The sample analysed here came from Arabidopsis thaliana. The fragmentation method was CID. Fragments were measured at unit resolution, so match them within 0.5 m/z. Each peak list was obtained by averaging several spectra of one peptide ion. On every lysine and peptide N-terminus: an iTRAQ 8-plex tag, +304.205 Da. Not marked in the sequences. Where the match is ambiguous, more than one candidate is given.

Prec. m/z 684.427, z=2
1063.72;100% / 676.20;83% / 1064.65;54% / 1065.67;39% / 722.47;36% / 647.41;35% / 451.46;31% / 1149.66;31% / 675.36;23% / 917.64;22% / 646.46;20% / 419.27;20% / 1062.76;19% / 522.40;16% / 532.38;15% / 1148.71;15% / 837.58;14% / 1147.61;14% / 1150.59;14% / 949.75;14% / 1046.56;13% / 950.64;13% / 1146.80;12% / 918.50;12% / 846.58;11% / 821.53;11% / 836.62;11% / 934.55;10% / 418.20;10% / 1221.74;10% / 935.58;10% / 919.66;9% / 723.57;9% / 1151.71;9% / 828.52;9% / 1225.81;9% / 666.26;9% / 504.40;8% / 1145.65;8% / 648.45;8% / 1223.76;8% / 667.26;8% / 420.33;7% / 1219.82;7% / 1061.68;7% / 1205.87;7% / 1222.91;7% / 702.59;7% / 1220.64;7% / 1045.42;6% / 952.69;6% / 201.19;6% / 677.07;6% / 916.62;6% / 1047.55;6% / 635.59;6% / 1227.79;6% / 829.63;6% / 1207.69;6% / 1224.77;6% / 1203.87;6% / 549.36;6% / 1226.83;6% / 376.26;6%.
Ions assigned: 451.46 is y1 +K, 522.40 is y2 +A, 635.59 is y3 +I, 722.47 is y4 +S, 836.62 is y5 +N, 949.75 is y6 +L, 419.27 is b1 +N, 532.38 is b2 +L, 646.46 is b3 +N, 846.58 is b5 +SI, 917.64 is b6 +A, 828.52 is b5-18, 504.40 is a2 or y2-18, 675.36 is prec-18^2, 420.33 is b1 M+1, 723.57 is y4 M+1, 918.50 is b6 M+1
Proposed peptide: NLNSIAK (85%); none of these (15%)
Modifications: only the fixed ones
Monoisotopic mass: 1366.8394 Da
Intensity explained: 28%
Bonds covered: 6 of 6
Stretches of unproven order: none